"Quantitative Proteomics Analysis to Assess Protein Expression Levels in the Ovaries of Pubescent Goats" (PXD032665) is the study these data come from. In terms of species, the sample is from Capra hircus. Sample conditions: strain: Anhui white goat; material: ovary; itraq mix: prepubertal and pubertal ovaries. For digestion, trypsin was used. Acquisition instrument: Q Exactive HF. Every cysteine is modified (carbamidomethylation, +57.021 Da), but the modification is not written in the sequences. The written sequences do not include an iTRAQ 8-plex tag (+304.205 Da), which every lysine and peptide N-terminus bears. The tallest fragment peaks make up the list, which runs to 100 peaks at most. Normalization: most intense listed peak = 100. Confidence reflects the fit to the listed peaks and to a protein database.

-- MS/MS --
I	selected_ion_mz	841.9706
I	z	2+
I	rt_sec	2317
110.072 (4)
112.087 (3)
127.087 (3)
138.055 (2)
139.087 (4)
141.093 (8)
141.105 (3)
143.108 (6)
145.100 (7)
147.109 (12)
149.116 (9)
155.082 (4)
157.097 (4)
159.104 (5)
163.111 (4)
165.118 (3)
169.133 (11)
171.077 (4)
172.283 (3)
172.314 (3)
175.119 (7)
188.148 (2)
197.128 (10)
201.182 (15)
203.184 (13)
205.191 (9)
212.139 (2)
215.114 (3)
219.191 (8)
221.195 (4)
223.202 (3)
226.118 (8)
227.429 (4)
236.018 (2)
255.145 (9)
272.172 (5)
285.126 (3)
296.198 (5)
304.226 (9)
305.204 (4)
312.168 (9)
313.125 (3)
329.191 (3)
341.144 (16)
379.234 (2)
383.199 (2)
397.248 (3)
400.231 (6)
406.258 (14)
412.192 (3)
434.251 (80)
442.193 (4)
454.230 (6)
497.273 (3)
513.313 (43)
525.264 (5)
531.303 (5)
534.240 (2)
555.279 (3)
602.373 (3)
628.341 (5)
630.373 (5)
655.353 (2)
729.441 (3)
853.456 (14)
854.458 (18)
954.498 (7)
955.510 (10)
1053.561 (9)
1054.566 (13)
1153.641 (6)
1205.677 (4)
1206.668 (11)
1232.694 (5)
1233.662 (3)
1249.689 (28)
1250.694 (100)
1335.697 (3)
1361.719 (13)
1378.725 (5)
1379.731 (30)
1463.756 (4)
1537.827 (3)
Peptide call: EPVVTPQDLAGPR
Posterior probability: 0.99
Chemical formula: C67[13C]7H123N20[15N]O23 | Calculated mass: 1681.9306 Da | Precursor error: -2.3 ppm | Intensity explained: 41% | Cleavages seen: 11 of 12 | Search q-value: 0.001 | Residues whose order the peaks leave open: P6-Q7
Assigned peaks: 112.09 = imm R-NH3; 175.12 = y1; 226.12 = internal-AGP; 255.15 = y2-NH3; 272.17 = y2; 296.20 = internal-PVV; 312.17 = y3-NH3; 329.19 = y3; 341.14 = internal-PQD; 383.20 = y4-NH3; 400.23 = y4; 406.26 = a1; 434.25 = b1; 442.19 = internal-TPQD; 454.23 = internal-PQDL; 513.31 = y5; 525.26 = internal-PQDLA; 531.30 = b2; 602.37 = a3; 628.34 = y6; 630.37 = b3; 729.44 = b4; 853.46 = y8; 954.50 = y9; 1053.56 = y10; 1249.69 = y12